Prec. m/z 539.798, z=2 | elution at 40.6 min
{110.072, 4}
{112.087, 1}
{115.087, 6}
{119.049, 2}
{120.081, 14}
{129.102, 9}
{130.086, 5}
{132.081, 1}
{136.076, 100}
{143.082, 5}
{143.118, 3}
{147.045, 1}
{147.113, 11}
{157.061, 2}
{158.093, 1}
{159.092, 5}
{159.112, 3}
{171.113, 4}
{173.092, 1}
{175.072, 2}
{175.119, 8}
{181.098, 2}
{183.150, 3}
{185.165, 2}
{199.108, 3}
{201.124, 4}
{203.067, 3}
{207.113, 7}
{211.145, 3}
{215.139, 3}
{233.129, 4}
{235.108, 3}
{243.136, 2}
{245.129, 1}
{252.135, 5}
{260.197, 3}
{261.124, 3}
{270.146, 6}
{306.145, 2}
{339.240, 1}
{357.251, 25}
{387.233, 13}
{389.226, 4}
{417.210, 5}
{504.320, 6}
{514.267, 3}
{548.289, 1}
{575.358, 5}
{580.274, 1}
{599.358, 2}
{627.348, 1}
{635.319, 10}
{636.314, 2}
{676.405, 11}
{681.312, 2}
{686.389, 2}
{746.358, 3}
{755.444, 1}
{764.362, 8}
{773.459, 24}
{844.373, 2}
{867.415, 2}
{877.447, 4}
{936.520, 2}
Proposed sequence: AAYPTAFPLK
Confidence: 99%
Mods: none; Theoretical neutral mass: 1077.5859 Da; Intensity explained: 76%
Identified fragments: 115.087 [a2] | 120.081 [imm F] | 129.102 [y1-H2O] | 130.086 [y1-NH3] | 136.076 [imm Y] | 143.082 [b2] | 147.113 [y1] | 171.113 [PT-CO internal] | 173.092 [TA internal] | 181.098 [PT-H2O internal] | 183.150 [PL-CO internal] | 199.108 [PT internal] | 207.113 [AY-CO internal] | 211.145 [PL internal] | 233.129 [YP-CO internal] | 235.108 [AY internal] | 245.129 [FP internal] | 252.135 [PTA-H2O internal] | 260.197 [y2] | 261.124 [YP internal] | 270.146 [PTA internal] | 306.145 [b3] | 339.240 [y3-H2O] | 357.251 [y3] | 387.233 [y7²⁺] | 504.320 [y4] | 514.267 [PTAFP internal] | 575.358 [y5] | 627.348 [PTAFPL internal] | 676.405 [y6] | 755.444 [y7-H2O] | 773.459 [y7] | 936.520 [y8]

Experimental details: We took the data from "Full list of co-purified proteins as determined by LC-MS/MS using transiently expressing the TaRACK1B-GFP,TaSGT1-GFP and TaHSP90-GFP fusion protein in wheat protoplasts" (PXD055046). Source organism: Triticum aestivum. The sample: material: protoplasts; genotype: transient expression of TaSGT1-GFP; treatment: bait TaSGT1-GFP; time: 16 h after transfection; extract: immunoprecipitation eluate. The proteins underwent trypsin digestion. Fragmentation technique: HCD.